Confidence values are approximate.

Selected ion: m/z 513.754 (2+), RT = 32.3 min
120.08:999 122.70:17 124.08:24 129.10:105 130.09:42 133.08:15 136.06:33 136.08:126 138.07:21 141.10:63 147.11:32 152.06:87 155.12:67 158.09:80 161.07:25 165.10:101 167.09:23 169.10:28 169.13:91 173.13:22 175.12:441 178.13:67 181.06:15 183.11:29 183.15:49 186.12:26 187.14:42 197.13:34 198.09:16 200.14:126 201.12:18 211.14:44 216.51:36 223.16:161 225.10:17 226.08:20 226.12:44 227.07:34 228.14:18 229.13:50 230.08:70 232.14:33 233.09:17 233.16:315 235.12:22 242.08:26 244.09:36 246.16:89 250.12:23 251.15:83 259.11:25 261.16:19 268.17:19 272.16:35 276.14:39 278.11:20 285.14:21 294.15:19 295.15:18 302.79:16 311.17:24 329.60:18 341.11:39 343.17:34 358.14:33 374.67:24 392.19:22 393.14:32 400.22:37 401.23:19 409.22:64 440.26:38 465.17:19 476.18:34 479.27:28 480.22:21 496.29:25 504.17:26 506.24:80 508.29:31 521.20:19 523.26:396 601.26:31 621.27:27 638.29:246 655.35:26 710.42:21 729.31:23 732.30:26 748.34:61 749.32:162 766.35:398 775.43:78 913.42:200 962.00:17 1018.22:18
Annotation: 120.08 (imm(F)), 136.08 (imm(Y)), 158.09 (y1-NH3), 175.12 (y1), 229.13 (y2-NH3), 230.08 (internal DN), 233.16 (a2), 244.09 (internal QD), 246.16 (y2), 250.12 (internal NY-CO), 261.16 (b2), 276.14 (internal FQ), 278.11 (internal NY), 358.14 (internal QDN), 374.67 (y6-H2O^2), 392.19 (y3-NH3), 393.14 (internal DNY), 409.22 (y3), 506.24 (y4-NH3), 521.20 (internal QDNY), 523.26 (y4), 601.26 (b5-NH3), 621.27 (y5-NH3), 638.29 (y5), 748.34 (y6-H2O), 749.32 (y6-NH3), 766.35 (y6), 913.42 (y7)
Peptide call: IFQDNYAR
Chance of being right: 0.99
Calculated mass: 1025.4930 Da | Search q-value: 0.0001 | Residues whose order the peaks leave open: none

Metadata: Organisms in this study: Candida albicans and Proteus mirabilis HI4320. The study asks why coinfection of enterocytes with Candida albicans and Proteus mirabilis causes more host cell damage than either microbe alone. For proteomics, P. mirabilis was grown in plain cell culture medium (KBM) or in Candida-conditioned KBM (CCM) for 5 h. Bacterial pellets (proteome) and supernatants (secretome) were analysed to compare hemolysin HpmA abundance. Experimental condition: strain: HI4320; medium: KBM cell culture medium; treatment: none (unconditioned medium); time: 5 h. Digestion enzyme: trypsin. Acquisition instrument: Q Exactive HF.